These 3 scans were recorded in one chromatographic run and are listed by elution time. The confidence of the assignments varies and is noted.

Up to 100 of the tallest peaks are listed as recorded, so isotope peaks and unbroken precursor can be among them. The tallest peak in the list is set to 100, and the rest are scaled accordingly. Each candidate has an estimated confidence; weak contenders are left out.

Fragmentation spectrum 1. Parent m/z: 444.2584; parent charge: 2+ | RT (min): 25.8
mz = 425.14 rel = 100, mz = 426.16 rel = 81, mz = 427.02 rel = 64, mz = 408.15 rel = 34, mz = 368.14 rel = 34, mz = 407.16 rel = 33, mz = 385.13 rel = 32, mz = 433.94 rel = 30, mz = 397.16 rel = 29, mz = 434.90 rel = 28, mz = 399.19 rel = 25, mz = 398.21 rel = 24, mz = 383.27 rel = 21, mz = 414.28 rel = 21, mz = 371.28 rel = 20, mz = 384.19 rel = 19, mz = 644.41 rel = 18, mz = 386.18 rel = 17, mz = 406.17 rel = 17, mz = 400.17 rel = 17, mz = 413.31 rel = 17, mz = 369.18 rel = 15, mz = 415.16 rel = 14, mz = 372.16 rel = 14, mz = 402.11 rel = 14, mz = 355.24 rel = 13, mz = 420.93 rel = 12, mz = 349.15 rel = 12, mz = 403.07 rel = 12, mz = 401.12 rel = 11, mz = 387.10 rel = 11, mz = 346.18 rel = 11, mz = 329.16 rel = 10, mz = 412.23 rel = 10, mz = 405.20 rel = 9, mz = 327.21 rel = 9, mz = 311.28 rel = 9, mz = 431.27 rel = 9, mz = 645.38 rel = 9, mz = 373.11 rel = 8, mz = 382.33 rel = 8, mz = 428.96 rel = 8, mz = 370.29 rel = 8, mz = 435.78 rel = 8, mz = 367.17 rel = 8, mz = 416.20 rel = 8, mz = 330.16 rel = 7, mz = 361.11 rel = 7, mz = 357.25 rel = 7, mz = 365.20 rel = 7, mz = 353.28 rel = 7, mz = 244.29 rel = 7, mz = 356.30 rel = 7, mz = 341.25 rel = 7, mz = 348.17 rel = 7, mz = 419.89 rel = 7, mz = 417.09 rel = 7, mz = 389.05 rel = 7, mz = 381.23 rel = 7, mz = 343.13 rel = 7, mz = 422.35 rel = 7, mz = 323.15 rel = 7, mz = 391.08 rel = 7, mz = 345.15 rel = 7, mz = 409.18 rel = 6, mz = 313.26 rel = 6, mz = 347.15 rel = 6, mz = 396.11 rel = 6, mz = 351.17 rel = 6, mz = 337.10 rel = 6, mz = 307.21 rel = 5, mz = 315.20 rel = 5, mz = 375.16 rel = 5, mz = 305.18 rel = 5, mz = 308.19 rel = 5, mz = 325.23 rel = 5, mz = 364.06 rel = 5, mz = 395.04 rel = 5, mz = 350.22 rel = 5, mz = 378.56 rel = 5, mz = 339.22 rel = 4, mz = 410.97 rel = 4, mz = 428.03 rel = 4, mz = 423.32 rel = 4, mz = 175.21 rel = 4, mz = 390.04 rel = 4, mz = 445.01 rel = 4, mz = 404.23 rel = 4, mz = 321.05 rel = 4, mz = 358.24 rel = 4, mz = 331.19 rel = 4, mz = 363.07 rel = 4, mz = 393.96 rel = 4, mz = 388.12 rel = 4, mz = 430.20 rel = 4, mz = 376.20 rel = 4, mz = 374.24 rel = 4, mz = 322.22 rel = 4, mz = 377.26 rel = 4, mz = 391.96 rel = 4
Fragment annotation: 407.16 (y3), 433.94 (p-H2O²⁺)
Call: RSSFFIK picked at isotope +3
Conf.: 35%
Other possibilities: something unlisted (prob. 65%)

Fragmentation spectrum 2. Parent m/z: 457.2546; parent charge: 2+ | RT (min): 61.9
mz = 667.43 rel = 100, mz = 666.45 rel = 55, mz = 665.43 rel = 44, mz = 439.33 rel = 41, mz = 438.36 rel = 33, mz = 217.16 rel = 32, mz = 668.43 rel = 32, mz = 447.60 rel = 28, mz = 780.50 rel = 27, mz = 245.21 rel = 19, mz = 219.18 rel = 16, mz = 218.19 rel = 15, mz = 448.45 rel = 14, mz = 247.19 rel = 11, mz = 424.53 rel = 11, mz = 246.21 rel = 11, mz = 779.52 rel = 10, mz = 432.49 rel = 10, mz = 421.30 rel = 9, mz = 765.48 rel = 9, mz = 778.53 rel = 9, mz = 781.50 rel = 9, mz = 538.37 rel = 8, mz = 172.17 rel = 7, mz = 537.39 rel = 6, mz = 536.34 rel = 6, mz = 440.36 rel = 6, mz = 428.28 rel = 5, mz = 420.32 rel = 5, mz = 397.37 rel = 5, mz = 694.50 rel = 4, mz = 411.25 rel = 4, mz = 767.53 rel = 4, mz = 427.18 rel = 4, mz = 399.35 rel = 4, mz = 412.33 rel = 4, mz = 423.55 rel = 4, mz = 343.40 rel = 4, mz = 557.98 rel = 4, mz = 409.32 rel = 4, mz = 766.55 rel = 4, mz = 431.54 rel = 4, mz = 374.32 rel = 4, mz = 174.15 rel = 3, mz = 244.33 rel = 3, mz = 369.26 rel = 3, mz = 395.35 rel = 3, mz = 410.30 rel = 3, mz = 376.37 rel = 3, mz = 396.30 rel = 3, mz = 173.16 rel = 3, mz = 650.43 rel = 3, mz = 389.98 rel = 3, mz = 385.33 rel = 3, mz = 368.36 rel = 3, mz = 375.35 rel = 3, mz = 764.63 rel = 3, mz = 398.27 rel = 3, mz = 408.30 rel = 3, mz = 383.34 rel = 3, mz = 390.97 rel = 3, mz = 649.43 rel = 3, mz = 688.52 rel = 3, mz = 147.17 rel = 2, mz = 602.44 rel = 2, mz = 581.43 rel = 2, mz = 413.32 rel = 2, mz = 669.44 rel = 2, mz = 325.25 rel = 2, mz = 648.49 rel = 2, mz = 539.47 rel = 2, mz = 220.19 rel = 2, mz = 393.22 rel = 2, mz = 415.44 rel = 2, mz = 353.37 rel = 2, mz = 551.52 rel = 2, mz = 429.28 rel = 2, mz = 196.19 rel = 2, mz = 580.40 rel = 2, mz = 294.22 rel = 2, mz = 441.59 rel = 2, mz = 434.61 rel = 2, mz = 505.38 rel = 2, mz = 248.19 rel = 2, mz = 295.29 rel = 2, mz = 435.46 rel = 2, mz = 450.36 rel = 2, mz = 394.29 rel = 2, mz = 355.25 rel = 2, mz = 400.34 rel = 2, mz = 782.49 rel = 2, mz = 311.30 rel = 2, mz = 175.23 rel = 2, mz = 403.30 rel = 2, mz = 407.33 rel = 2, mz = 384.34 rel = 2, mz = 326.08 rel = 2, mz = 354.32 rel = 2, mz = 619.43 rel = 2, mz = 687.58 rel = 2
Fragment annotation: 147.17 (y1), 244.33 (y2), 538.37 (y4), 666.45 (y5), 779.52 (y6), 245.21 (b2), 667.43 (b5), 374.32 (y3-NH3), 650.43 (b5-NH3), 217.16 (a2), 539.47 (y4+i), 668.43 (b5+i)
Call: MLKM[Oxidation]FPK picked at isotope +3
Conf.: 95%

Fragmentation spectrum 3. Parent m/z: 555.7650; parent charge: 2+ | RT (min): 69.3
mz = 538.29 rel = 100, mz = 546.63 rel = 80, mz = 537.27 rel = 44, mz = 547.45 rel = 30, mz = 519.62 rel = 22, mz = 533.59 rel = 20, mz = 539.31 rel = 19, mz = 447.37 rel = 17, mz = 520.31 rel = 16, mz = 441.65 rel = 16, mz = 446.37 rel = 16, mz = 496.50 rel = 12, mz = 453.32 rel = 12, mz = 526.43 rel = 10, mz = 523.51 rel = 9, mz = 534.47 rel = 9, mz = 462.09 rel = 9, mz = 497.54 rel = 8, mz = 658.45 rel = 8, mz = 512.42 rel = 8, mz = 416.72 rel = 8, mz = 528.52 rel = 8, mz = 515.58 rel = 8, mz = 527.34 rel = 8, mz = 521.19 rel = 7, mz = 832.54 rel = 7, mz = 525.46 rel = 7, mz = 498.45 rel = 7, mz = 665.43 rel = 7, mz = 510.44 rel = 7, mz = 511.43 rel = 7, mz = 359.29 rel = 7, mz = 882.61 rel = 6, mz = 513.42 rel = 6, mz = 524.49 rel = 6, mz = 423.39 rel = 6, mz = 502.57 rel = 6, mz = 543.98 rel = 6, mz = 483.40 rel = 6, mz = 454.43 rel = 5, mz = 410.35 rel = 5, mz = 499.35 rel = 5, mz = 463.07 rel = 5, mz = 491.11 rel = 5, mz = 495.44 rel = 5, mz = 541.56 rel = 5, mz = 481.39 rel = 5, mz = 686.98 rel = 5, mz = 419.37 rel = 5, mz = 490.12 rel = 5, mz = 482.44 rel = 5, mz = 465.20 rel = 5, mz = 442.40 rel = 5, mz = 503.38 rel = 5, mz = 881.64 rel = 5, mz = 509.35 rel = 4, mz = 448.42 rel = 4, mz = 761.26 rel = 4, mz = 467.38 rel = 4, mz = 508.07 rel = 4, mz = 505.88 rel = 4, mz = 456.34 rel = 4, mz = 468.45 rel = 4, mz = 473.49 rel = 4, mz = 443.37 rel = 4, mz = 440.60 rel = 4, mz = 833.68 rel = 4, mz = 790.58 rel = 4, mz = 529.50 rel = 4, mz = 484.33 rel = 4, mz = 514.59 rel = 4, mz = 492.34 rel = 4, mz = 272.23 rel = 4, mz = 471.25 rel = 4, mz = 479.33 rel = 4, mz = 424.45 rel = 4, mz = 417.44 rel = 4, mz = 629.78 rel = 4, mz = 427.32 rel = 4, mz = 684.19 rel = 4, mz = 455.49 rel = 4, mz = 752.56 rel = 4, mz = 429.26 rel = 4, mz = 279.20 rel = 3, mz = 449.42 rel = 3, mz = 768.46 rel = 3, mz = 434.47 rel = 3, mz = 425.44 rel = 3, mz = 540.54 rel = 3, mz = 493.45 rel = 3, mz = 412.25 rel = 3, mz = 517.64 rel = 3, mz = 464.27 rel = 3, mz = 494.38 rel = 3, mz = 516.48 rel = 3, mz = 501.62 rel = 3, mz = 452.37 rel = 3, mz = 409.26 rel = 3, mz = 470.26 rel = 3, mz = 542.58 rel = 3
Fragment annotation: 272.23 (y2), 359.29 (y3), 446.37 (y4), 658.45 (y6), 832.54 (y7), 279.20 (b2), 453.32 (b3), 665.43 (b5), 546.63 (p-H2O²⁺), 833.68 (y7+i)
Call: YDC[Propionamide]VISSPR
Conf.: 90%

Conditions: This sample is of Homo sapiens origin. Digestion was done with trypsin. Precursor fragmentation: CID. MS2 resolution: low (0.5 m/z tolerance).